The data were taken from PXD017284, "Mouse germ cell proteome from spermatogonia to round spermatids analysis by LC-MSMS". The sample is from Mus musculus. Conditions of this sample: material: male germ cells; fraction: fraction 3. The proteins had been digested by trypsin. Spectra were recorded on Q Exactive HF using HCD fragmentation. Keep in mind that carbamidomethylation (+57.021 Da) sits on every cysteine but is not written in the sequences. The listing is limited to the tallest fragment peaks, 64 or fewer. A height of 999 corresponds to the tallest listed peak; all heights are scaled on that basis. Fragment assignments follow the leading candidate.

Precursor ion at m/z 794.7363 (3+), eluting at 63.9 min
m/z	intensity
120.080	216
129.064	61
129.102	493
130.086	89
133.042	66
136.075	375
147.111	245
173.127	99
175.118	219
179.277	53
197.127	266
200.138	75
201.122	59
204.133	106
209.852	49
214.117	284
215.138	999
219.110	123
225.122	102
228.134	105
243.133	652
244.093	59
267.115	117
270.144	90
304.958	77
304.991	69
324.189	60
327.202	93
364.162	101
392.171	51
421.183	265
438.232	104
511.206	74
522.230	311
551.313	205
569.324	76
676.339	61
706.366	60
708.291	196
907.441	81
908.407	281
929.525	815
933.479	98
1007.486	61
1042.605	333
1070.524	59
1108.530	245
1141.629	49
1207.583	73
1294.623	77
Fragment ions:
147.111,y1 +K
204.133,y2 +G
364.162,y3 +C
421.183,y4 +G
522.230,y5 +T
708.291,y7 +GE
908.407,y9 +IS
1007.486,y10 +V
1108.530,y11 +T
1207.583,y12 +V
907.441,y17++
1070.524,y20++ +VNL
243.133,b2 +EL
569.324,b5 +VNL
129.102,y1-H2O
130.086,y1-NH3
225.122,b2-H2O
324.189,b3-H2O
438.232,b4-H2O
551.313,b5-H2O
215.138,a2
173.127,int VT-CO
200.138,int NL-CO
201.122,int VT
214.117,int VN
228.134,int NL
327.202,int LVN
133.042,imm(C(cam))
Likeliest peptide: ELVNLINNHQVTVISGETGCGK (99%)
Intensity explained: 62%; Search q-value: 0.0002; Neutral mass: 2381.187 Da; Residues whose order the peaks leave open: E1-L2, V3-L5, I6-Q10, I14-S15, G16-E17